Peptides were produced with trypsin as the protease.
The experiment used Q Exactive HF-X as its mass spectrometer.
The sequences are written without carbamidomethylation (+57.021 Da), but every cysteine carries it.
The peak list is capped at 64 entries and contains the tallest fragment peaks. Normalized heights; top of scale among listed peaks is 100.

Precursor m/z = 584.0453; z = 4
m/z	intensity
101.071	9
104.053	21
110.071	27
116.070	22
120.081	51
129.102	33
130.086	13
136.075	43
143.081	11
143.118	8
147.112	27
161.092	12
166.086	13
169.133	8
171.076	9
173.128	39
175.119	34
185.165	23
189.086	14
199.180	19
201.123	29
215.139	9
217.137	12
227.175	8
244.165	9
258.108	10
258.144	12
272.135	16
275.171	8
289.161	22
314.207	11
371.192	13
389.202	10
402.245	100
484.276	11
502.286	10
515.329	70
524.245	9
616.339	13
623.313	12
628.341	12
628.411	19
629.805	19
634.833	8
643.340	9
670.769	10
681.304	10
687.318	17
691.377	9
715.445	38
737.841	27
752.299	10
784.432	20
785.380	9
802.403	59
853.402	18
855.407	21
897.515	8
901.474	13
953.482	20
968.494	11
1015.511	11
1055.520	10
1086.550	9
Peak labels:
147.112,y1 +K
616.339,y5
802.403,y7 +GE
901.474,y8 +V
1015.511,y9 +N
1086.550,y10 +A
629.805,y12++ +GD
687.318,y13++ +D
737.841,y14++ +T
189.086,b2 +ST
389.202,b4 +SI
502.286,b5 +I
129.102,y1-H2O
130.086,y1-NH3
258.144,y2-H2O
785.380,y7-NH3
171.076,b2-H2O
258.108,b3-H2O
371.192,b4-H2O
484.276,b5-H2O
161.092,a2
104.053,immonium M
Possible identities:
  STSIIIMLTDGDANVGESRPEK 99%
Modifications: none
Elemental formula: C97H165N27O37S
Calculated monoisotopic mass: 2332.1580 Da
Explained intensity: 30%
Cleavages seen: 12 of 21
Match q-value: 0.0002
Precursor neutral mass: 2332.152 Da
Residues whose order the peaks leave open: S1-T2, S3-I4, I6-L8, G11-D12, G16-E17, S18-E21
Further peaks fit a co-eluting peptide: LSISETYDLK [z=2] - b2 201.123, b3 314.207, y7 855.407, y8 968.494, y9 1055.520